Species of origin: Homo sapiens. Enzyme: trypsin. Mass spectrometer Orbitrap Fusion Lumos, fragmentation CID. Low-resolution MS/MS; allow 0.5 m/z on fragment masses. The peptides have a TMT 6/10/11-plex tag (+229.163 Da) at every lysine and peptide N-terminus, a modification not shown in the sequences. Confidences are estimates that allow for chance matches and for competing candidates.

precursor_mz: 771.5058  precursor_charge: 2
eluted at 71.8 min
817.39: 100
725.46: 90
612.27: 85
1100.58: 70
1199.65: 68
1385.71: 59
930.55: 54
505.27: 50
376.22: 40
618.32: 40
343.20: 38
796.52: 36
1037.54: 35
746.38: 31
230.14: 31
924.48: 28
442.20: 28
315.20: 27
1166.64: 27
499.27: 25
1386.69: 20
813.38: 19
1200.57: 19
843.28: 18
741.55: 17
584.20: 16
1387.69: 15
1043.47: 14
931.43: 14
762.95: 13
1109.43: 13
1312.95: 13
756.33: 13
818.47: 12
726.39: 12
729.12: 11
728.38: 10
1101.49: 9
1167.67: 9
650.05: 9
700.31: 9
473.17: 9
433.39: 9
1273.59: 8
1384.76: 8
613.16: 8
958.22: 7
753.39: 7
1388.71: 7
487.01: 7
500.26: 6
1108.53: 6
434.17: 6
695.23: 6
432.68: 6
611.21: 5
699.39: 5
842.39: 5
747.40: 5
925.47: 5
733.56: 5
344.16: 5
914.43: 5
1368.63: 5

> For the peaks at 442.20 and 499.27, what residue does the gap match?
The residue matching the gap of 57.07 is glycine (G), residue mass 57.02.

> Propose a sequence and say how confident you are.
IVGLLAQLEK
Match confidence: confident, 99%
Alternative assignments: none found

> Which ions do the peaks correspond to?
376.22 -> y1, 505.27 -> y2, 618.32 -> y3, 746.38 -> y4, 817.39 -> y5, 930.55 -> y6, 1043.47 -> y7, 1100.58 -> y8, 1199.65 -> y9, 343.20 -> b1, 442.20 -> b2, 499.27 -> b3, 612.27 -> b4, 725.46 -> b5, 796.52 -> b6, 924.48 -> b7, 1037.54 -> b8, 1166.64 -> b9, 728.38 -> y4-H2O, 315.20 -> a1, 500.26 -> b3 M+1, 613.16 -> b4 M+1, 726.39 -> b5 M+1, 747.40 -> y4 M+1, 818.47 -> y5 M+1, 925.47 -> b7 M+1, 931.43 -> y6 M+1, 1101.49 -> y8 M+1, 1167.67 -> b9 M+1, 1200.57 -> y9 M+1

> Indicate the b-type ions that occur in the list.
b1, b2, b3, b4, b5, b6, b7, b8 and b9.

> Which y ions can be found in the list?
y1, y2, y3, y4, y5, y6, y7, y8 and y9.

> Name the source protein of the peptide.
Cytosolic carboxypeptidase 1 (AGTPBP1, Q9UPW5), residues 18 to 27.

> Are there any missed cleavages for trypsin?
None were missed.